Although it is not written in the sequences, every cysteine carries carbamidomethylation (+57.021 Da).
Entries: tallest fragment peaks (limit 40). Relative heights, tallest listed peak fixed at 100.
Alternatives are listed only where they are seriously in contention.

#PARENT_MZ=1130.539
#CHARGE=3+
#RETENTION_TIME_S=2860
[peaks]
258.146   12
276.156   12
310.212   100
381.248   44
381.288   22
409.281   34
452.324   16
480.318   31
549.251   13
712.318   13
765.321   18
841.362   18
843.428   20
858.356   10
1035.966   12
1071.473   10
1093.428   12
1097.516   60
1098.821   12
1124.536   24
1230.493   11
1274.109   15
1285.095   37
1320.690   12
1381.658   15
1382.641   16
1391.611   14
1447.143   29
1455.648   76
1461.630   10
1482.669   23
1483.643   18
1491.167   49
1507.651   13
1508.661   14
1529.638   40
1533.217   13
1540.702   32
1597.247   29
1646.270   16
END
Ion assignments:
| m/z | ion |
|---|---|
| 276.156 | y(2) |
| 549.251 | y(5) |
| 712.318 | y(6) |
| 841.362 | y(7) |
| 1093.428 | y(9) |
| 1230.493 | y(10) |
| 1529.638 | y(13) |
| 765.321 | y(13)²⁺ |
| 1285.095 | y(22)²⁺ |
| 1455.648 | y(25)²⁺ |
| 1491.167 | y(26)²⁺ |
| 1540.702 | y(27)²⁺ |
| 1597.247 | y(28)²⁺ |
| 1097.516 | y(29)³⁺ |
| 310.212 | b(3) |
| 409.281 | b(4) |
| 480.318 | b(5) |
| 1320.690 | b(12) |
| 258.146 | y(2)-H2O |
| 1447.143 | y(25)-NH3²⁺ |
| 381.288 | a(4) |
| 452.324 | a(5) |
| 1124.536 | parent-H2O³⁺ |
| 381.248 | int(PLVA) |
Putative IDs:
1. VPLVAPEDLRDDIIENAPTTHTEEYSGEEK with a sodium ion in place of a proton (+21.982 Da) (unlocalised) (tentative)

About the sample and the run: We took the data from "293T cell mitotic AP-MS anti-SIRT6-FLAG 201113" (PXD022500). The sample was taken from Homo sapiens. Experimental condition: strain: HEK293T; material: cells; treatment: paclitaxel (mitotic arrest); time: mitosis; medium: DMEM with 10% fetal bovine serum; extract: anti-FLAG immunoprecipitation, in-gel digest. Digestion protease: trypsin. Acquisition: HCD on Q Exactive HF.